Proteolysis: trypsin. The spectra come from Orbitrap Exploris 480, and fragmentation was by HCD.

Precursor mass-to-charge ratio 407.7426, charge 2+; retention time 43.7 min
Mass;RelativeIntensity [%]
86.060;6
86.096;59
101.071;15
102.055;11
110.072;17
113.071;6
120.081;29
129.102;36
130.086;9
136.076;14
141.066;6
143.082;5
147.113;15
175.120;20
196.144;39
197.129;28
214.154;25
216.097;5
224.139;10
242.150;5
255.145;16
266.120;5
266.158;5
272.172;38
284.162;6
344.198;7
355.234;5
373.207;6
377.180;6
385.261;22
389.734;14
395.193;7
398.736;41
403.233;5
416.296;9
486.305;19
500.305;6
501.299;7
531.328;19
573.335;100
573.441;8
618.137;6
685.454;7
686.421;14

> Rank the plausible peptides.
QLSTLPR (confidence 99%)

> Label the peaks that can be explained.
86.096	immonium L/I
101.071	a1
175.120	y1
214.154	a2
224.139	b2-H2O
242.150	b2
255.145	y2-NH3
272.172	y2
385.261	y3
398.736	p-H2O^2
486.305	y4
573.335	y5
686.421	y6

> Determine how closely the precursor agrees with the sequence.
A theoretical m/z of 407.7427 puts the error at -0.3 ppm.

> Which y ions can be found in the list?
y1, y2, y3, y4, y5 and y6.

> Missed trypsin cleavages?
The peptide contains none.